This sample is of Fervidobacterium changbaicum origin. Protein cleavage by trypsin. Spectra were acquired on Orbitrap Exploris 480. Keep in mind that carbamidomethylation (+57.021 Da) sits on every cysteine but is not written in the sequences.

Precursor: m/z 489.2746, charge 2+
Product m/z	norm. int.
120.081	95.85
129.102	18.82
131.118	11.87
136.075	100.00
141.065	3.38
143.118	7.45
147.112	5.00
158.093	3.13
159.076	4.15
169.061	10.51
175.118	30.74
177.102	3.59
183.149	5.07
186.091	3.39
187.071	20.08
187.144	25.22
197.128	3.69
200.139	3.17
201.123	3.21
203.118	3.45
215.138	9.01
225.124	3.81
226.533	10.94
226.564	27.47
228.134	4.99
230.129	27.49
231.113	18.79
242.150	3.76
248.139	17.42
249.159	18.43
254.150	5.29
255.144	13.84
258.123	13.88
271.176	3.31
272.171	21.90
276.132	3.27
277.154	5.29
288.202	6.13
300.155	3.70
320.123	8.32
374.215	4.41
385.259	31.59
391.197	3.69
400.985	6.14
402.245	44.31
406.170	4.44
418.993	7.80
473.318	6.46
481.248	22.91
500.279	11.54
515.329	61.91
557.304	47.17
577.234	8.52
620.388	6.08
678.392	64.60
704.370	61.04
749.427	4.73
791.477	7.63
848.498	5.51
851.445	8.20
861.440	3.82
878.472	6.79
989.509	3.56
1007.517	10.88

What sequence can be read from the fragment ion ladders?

The precursor ion (m/z 489.2746, charge 2+) has a neutral mass of 976.535 Da.

y series (read from the C-terminus; start 19.018, water plus a proton):
y1 175.118: +156.100 = R
y2 288.202: +113.084 = L/I
y3 402.245: +114.043 = N
y4 515.329: +113.084 = L/I
y5 678.392: +163.063 = Y
y6 791.477: +113.085 = L/I
y7 848.498: +57.021 = G
MH+ - last y ion: 129.04 = E

Stepping through the b ions from the N-terminus, beginning from a proton (1.007):
b 187.071: +186.064 = possibly W, or A + D, or E + G
b 300.155: +113.084 = L/I

Sequence matched: EGLYINIR (theoretical mass 976.534 Da). The masses do not tell L from I, so that choice is not read from the ladders.

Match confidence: high
Fragment annotation: 136.075: Imm-Y | 158.093: y1-NH3 | 159.076: a2 | 169.061: b2-H2O | 175.118: y1 | 187.071: b2 | 271.176: y2-NH3 | 288.202: y2 | 300.155: b3 | 391.197: YIN internal | 402.245: y3 | 515.329: y4 | 678.392: y5 | 791.477: y6 | 848.498: y7